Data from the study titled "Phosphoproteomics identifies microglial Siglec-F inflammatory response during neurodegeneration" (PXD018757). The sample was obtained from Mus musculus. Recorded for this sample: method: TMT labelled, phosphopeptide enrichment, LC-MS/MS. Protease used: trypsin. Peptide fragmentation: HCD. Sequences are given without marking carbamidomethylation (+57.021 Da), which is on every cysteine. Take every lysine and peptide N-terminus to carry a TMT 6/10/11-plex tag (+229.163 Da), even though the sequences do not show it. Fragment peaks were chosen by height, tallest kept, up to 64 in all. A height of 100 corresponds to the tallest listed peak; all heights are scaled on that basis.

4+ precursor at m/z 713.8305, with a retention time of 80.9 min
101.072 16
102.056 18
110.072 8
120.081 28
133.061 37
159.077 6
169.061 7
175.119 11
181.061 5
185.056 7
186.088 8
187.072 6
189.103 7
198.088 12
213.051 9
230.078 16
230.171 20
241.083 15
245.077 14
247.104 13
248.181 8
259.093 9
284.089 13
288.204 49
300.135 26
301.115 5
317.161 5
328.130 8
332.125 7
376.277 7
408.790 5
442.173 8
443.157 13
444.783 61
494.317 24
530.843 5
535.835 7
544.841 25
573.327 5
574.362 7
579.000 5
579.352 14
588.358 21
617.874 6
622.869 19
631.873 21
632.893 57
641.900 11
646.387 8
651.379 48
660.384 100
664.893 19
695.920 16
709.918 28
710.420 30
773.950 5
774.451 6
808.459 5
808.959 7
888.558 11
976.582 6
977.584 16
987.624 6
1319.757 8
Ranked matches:
#1 KVSDVTSSGVQS[+79.9663]FDEEEGDANN: confident
Monoisotopic mass: 2851.2803 Da
Precursor error: +4.4 ppm
Bonds covered: 10 of 21
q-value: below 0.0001
Measured neutral mass: 2851.293 Da
Peak annotations:
101.072 16 imm Q
102.056 18 imm E
110.072 8 ?
120.081 28 imm F
133.061 37 y1
159.077 6 int EG-CO
169.061 7 int EG-H2O
175.119 11 ?
181.061 5 ?
185.056 7 ?
186.088 8 int AN
187.072 6 int EG
189.103 7 ?
198.088 12 ?
213.051 9 ?
230.078 16 y2-NH3
230.171 20 tag ion
241.083 15 int EE-H2O
245.077 14 int DE
247.104 13 y2
248.181 8 ?
259.093 9 int EE
284.089 13 ?
288.204 49 ?
300.135 26 ?
301.115 5 y3-NH3
317.161 5 ?
328.130 8 ?
332.125 7 ?
376.277 7 ?
408.790 5 ?
442.173 8 ?
443.157 13 ?
444.783 61 b4++
494.317 24 b5++
530.843 5 ?
535.835 7 b6-H2O++
544.841 25 b6++
573.327 5 ?
574.362 7 ?
579.000 5 ?
579.352 14 b7-H2O++
588.358 21 b7++
617.874 6 ?
622.869 19 b8-H2O++
631.873 21 b8++
632.893 57 ?
641.900 11 ?
646.387 8 ?
651.379 48 b9-H2O++
660.384 100 b9++
664.893 19 ?
695.920 16 ?
709.918 28 b10++
710.420 30 b10++ isotope
773.950 5 b11++
774.451 6 b11++ isotope
808.459 5 b12-H3PO4++
808.959 7 b12-H3PO4++ isotope
888.558 11 b4
976.582 6 ?
977.584 16 ?
987.624 6 b5
1319.757 8 b9